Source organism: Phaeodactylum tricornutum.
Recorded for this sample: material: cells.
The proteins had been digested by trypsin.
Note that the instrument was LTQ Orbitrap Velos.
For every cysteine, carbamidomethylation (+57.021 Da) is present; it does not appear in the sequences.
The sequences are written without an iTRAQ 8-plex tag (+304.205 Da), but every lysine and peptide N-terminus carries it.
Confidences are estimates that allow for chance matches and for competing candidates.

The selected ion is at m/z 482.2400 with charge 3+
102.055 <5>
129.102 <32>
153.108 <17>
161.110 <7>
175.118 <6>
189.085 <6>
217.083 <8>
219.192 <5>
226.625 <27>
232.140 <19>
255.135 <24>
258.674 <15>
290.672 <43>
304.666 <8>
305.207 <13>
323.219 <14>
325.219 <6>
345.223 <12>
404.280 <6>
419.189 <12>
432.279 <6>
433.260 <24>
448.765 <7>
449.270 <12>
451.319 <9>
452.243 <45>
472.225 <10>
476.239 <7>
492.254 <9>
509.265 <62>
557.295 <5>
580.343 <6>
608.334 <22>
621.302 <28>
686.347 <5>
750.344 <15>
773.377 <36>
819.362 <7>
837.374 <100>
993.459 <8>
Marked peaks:
y1 +R	175.118
y2 +G	232.140
y3 +L	345.223
y4 +M[Oxidation]	492.254
y5 +E	621.302
y6 +E	750.344
y7 +S	837.374
y7 2+	419.189
y9 +GV	993.459
b1 +M[Oxidation]	452.243
b2 +G	509.265
b3 +V	608.334
y6-CH4SO	686.347
y7-CH4SO	773.377
y7-H2O	819.362
a3	580.343
p-H2O 3+	476.239
E immonium	102.055
Possible sequences:
#1 M[Oxidation]GVSEEM[Oxidation]LGR: very high
PTMs: oxidation on M1 and oxidation on M7 | Elemental formula: C51[13C]7H101N16[15N]O21S2 | Bonds covered: 9 of 9 | Protein match: Vacuolar proton pump subunit B (PHATRDRAFT_24978, B7FQQ8) | Location: 107-116 | Observed mass: 1443.698 Da